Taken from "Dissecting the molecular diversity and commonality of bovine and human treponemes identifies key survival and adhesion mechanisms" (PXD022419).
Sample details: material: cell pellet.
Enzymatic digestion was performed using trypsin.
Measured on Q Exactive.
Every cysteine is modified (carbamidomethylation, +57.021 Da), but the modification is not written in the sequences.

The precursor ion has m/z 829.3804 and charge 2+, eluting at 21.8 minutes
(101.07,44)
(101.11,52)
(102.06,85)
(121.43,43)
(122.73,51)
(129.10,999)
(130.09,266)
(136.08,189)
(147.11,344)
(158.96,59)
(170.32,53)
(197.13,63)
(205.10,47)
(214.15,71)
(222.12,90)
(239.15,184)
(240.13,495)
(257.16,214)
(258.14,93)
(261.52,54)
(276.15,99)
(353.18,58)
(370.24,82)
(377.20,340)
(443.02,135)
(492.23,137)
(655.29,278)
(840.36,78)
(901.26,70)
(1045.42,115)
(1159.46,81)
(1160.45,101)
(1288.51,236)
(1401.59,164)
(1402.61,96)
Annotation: 101.07 Q immonium; 101.11 a1; 102.06 E immonium; 129.10 y1-18; 130.09 y1-17; 136.08 Y immonium; 147.11 y1; 239.15 b2-18; 240.13 b2-17; 257.16 b2; 258.14 y2-18; 276.15 y2; 370.24 b3; 377.20 y3; 492.23 y4; 655.29 y5; 1045.42 y9; 1159.46 y10; 1288.51 y11; 1401.59 y12
Potential peptides:
1. KQIENSSSEYDTEK | 99%
Modifications: none | Molecular formula: C68H108N18O30 | Calculated mass: 1656.7479 Da | Share of listed intensity explained: 81% | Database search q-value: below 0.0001 | Source protein: Chaperonin GroEL (groEL, A0AA87TFM2)